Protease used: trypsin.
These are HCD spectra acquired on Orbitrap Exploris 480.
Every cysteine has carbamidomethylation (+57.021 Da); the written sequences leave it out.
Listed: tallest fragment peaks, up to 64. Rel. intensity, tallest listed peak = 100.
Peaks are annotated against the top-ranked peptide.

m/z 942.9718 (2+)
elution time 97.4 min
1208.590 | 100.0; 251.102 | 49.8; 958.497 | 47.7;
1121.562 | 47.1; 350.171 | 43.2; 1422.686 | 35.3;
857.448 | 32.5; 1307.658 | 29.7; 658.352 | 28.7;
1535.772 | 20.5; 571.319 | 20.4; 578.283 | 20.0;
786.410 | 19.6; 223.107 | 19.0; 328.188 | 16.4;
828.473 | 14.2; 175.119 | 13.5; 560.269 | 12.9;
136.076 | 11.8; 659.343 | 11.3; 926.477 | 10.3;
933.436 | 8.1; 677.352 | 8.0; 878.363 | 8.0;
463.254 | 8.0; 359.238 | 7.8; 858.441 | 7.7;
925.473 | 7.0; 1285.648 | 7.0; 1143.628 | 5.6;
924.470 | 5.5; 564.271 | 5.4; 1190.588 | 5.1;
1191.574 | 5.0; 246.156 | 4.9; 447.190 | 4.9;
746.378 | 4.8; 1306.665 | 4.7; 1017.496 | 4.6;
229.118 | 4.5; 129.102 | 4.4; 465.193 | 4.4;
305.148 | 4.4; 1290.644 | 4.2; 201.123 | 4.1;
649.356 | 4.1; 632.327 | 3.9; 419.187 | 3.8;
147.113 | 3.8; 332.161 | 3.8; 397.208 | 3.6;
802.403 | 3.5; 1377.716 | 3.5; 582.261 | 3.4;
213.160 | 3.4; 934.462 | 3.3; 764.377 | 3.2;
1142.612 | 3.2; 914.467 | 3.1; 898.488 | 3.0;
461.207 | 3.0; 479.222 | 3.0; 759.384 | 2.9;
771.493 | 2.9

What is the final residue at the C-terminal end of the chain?
The residue is arginine (R).

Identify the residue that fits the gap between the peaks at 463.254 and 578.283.
A difference of 115.029 is observed; it matches aspartate (D), residue mass 115.027.

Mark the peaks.
y1+ +R at 175.119, y2+ +A at 246.156, y3+ +L at 359.238, y5+ +PD at 571.319, y6+ +S at 658.352, y7+ +Q at 786.410, y8+ +A at 857.448, y9+ +T at 958.497, y10+ +Y at 1121.562, y11+ +S at 1208.590, y12+ +V at 1307.658, y13+ +D at 1422.686, y14+ +L at 1535.772, b2+ +SY at 251.102, b3+ +V at 350.171, b4+ +L at 463.254, b5+ +D at 578.283, b6+ +V at 677.352, b7+ +S at 764.377, y11-H2O+ at 1190.588, y11-NH3+ at 1191.574, y12-NH3+ at 1290.644, y14-H2O++ at 759.384, b3-H2O+ at 332.161, b5-H2O+ at 560.269, b6-H2O+ at 659.343, b7-H2O+ at 746.378, a2+ at 223.107, a6+ at 649.356, p-NH3++ at 934.462, int(LD-CO) at 201.123, int(VL) at 213.160, int(LD) at 229.118, int(VLD) at 328.188, int(PDLA) at 397.208, imm(Y) at 136.076

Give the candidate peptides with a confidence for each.
SYVLDVSYTAQSPDLAR
Reliability: 99%